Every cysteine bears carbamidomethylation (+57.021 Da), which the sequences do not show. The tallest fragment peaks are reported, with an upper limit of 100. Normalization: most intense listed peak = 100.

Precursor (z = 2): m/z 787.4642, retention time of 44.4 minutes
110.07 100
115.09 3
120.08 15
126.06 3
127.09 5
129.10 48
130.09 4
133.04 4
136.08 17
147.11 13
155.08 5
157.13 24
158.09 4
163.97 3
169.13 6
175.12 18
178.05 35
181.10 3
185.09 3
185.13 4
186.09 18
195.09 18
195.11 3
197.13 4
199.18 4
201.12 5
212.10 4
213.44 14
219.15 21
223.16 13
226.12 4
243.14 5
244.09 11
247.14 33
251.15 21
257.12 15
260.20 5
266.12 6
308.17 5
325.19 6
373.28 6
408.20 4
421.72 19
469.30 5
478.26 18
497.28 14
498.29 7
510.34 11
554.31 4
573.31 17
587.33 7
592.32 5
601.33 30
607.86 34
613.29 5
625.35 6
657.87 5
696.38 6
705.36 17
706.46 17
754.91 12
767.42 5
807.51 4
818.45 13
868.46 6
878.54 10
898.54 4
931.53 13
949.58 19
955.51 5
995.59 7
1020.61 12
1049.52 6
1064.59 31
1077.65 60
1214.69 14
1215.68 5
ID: VFIHGAAATPVHLIK
Posterior probability: 99%
Elemental formula: C75H120N20O17; Monoisotopic mass: 1572.9140 Da; Explained intensity: 62%; Backbone bonds with an ion: 12 of 14; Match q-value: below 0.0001; From protein: Acetyl-CoA hydrolase (DPMN_118907, A0A9D4GI90); Protein positions: 60-74; Taxon: Dreissena polymorpha; Residues whose order the peaks leave open: V1-F2, P10-V11
Ion assignments:
110.07: immonium H
120.08: immonium F
129.10: y(1)-H2O
130.09: y(1)-NH3
147.11: y(1)
169.13: int(PV-CO)
195.09: int(HG)
197.13: int(PV)
219.15: a(2)
223.16: int(IH-CO)
247.14: b(2)
251.15: int(IH)
260.20: y(2)
266.12: int(HGA)
308.17: int(IHG)
373.28: y(3)
469.30: a(4)
497.28: b(4)
510.34: y(4)
554.31: b(5)
592.32: b(12)-H2O^2+
601.33: b(12)^2+
607.86: y(12)^2+
625.35: b(6)
657.87: b(13)^2+
696.38: b(7)
706.46: y(6)
767.42: b(8)
807.51: y(7)
868.46: b(9)
878.54: y(8)
949.58: y(9)
1020.61: y(10)
1064.59: b(11)
1077.65: y(11)
1214.69: y(12)

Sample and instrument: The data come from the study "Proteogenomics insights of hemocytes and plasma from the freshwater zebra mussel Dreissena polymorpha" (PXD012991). In terms of species, the sample is from Dreissena polymorpha. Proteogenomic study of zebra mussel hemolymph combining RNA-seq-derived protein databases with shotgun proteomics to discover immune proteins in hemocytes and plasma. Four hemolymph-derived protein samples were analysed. Proteins run briefly into SDS-PAGE, excised as a single band, trypsin digested; peptides analysed by LC-MS/MS on a Q Exactive HF. The protein sample was treated with trypsin for digestion.